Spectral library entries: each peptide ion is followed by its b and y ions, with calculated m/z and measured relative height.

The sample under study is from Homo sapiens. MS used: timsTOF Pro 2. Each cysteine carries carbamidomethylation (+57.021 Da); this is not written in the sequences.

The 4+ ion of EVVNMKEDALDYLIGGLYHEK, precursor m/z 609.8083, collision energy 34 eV
413.214,"100.0" "y(3)"
622.795,"27.9" "b(11)(2+)"
746.383,"43.0" "y(6)"
803.405,"35.2" "y(7)"
830.408,"40.0" "b(7)"
916.489,"28.5" "y(8)"
1016.472,"30.9" "b(9)"
1029.573,"40.0" "y(9)"
1244.583,"19.4" "b(11)"

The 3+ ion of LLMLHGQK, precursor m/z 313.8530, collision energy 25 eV
332.193,"45.5" "y(3)"
333.194,"59.5" "b(6)(2+)"
469.252,"100.0" "y(4)"
582.336,"35.5" "y(5)"
713.376,"17.5" "y(6)"

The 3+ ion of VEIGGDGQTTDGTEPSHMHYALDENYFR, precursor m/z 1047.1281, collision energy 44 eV
756.352,"23.5" "b(8)"
843.363,"22.2" "y(6)"
857.400,"26.1" "b(9)"
890.399,"100.0" "y(14)(2+)"
1005.444,"32.0" "y(16)(2+)"
1027.484,"49.0" "y(8)"
1091.468,"34.0" "y(18)(2+)"
1141.992,"58.2" "y(19)(2+)"
1192.516,"33.3" "y(20)(2+)"
1328.067,"5.9" "b(25)(2+)"

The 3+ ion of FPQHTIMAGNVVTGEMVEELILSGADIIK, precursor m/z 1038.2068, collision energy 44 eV
260.197,"37.5" "y(2)"
488.308,"34.1" "y(4)"
510.246,"30.3" "b(4)"
549.263,"55.6" "b(10)(2+)"
559.345,"25.7" "y(5)"
598.798,"42.5" "b(11)(2+)"
611.294,"16.9" "b(5)"
616.366,"26.0" "y(6)"
648.332,"27.6" "b(12)(2+)"
698.856,"25.7" "b(13)(2+)"
703.398,"54.4" "y(7)"
724.378,"23.4" "b(6)"
765.926,"19.2" "y(14)(2+)"
791.888,"24.9" "b(15)(2+)"
816.483,"100.0" "y(8)"
855.418,"11.9" "b(7)"
857.408,"28.0" "b(16)(2+)"
906.942,"16.9" "b(17)(2+)"
926.455,"3.4" "b(8)"
929.567,"38.7" "y(9)"
971.464,"30.3" "b(18)(2+)"
1035.985,"37.5" "b(19)(2+)"
1042.651,"8.8" "y(10)"
1092.527,"29.9" "b(20)(2+)"
1097.520,"20.7" "b(10)"
1149.069,"29.9" "b(21)(2+)"
1171.693,"18.8" "y(11)"
1205.611,"31.4" "b(22)(2+)"
1249.127,"45.6" "b(23)(2+)"
1300.736,"19.2" "y(12)"
1313.156,"17.2" "b(25)(2+)"
1427.212,"15.7" "b(27)(2+)"
1582.768,"13.4" "b(15)"

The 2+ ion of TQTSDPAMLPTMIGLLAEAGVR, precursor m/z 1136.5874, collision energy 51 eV
230.114,"80.2" "b(2)"
331.209,"67.3" "y(3)"
402.246,"62.4" "y(4)"
418.193,"54.4" "b(4)"
531.289,"54.4" "y(5)"
533.220,"84.2" "b(5)"
602.326,"66.4" "y(6)"
630.273,"81.2" "b(6)"
701.310,"100.0" "b(7)"
715.410,"67.3" "y(7)"
832.351,"41.6" "b(8)"
885.515,"51.5" "y(9)"
945.435,"51.5" "b(9)"
998.599,"55.5" "y(10)"
1230.688,"43.6" "y(12)"
1274.576,"42.6" "b(12)"
1327.740,"49.5" "y(13)"

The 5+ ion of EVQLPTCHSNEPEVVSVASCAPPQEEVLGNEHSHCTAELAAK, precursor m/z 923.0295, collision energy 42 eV
357.177,"45.8" "b(3)"
470.261,"67.3" "b(4)"
696.814,"26.8" "b(12)(2+)"
734.336,"67.9" "y(13)(2+)"
761.336,"61.3" "b(13)(2+)"
762.847,"54.8" "y(14)(2+)"
810.870,"54.8" "b(14)(2+)"
819.389,"50.0" "y(15)(2+)"
860.404,"68.5" "b(15)(2+)"
863.429,"48.8" "y(8)"
903.920,"58.3" "b(16)(2+)"
933.444,"54.8" "y(17)(2+)"
953.454,"44.7" "b(17)(2+)"
965.451,"52.4" "b(8)"
988.973,"71.4" "b(18)(2+)"
997.965,"53.6" "y(18)(2+)"
1000.488,"22.6" "y(9)"
1032.489,"32.2" "b(19)(2+)"
1061.995,"56.0" "y(19)(2+)"
1087.520,"6.0" "y(10)"
1110.521,"69.6" "y(20)(2+)"
1112.504,"46.4" "b(20)(2+)"
1148.023,"72.6" "b(21)(2+)"
1159.047,"100.0" "y(21)(2+)"
1166.526,"19.0" "b(10)"
1194.566,"44.7" "y(22)(2+)"
1274.581,"61.9" "y(23)(2+)"
1295.568,"38.1" "b(11)"
1353.622,"26.2" "y(12)"
1438.147,"28.6" "b(26)(2+)"

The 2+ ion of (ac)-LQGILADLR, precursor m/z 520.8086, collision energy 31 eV
288.203,"100.0" "y(2)"
403.230,"79.6" "y(3)"
454.266,"38.3" "b(4)"
474.267,"27.9" "y(4)"
567.350,"35.4" "b(5)"
587.351,"20.8" "y(5)"
753.414,"35.0" "b(7)"
866.498,"34.2" "b(8)"
885.515,"22.1" "y(8)"

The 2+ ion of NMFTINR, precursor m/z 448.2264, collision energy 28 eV
246.091,"13.3" "b(2)"
393.159,"16.7" "b(3)"
402.246,"32.6" "y(3)"
503.294,"100.0" "y(4)"
650.362,"35.9" "y(5)"
781.403,"14.1" "y(6)"

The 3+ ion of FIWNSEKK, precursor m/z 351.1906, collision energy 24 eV
275.208,"24.8" "y(2)"
396.206,"43.1" "y(6)(2+)"
404.250,"23.6" "y(3)"
491.282,"54.9" "y(4)"
605.325,"100.0" "y(5)"
648.314,"24.0" "b(5)"
791.405,"26.4" "y(6)"

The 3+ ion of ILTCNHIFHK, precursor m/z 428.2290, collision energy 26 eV
398.217,"54.0" "y(6)(2+)"
431.240,"100.0" "y(3)"
478.232,"78.4" "y(7)(2+)"
528.756,"52.8" "y(8)(2+)"
544.324,"12.5" "y(4)"
585.298,"59.1" "y(9)(2+)"
681.383,"40.9" "y(5)"
739.356,"36.4" "b(6)"
795.426,"24.4" "y(6)"
955.457,"38.6" "y(7)"
1056.504,"37.5" "y(8)"